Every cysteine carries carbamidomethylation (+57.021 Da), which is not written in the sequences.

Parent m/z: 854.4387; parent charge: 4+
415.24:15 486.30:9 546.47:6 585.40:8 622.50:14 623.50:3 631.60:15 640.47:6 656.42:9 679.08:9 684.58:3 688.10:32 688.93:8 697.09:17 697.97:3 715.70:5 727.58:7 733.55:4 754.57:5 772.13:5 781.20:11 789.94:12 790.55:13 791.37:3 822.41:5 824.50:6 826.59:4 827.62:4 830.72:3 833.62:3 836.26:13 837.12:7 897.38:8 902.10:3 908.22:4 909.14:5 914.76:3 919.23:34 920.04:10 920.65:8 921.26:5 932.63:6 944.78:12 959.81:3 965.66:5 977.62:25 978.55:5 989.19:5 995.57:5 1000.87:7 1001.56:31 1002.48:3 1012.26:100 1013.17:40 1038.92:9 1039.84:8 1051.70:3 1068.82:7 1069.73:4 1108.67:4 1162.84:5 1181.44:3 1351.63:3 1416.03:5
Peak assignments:
y4 415.24
y5 486.30
y6 585.40
y7 656.42
y9 826.59
y19++ 919.23
y20++ 1012.26
y21++ 1068.82
y23++ 1162.84
y30+++ 1001.56
b14++ 697.09
b15++ 789.94
b14-H2O++ 688.10
Match: LTAQHGADALLSTIWPLEAEDEGVAVAAVAPNGK
Match probability: 90%
Not ruled out: none in contention
Molecular formula: C151H240N40O50
Calculated mass: 3413.7467 Da
Matched intensity: 44%
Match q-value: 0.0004
Source protein: Pherophorin domain-containing protein (CHLRE_06g308050v5, A0A2K3DRG8)
Precursor neutral mass: 3413.726 Da
Residues whose order the peaks leave open: L1-Q4, H5-L11, S12-T13, P16-A25, V26-A27, P31-K34

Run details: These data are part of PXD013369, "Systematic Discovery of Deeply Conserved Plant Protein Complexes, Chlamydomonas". This one is from Chlamydomonas reinhardtii. Sample conditions: run type: fraction series; strain: UTEX 2337 (cell wall-less); material: whole cells; extract: nuclear extract (CelLytic PN kit); method: size exclusion fractionation (BioSep-SEC-s4000), Orbitrap Fusion; fraction: 34. Digested with trypsin. Expect fragment mass errors of up to 0.5 m/z.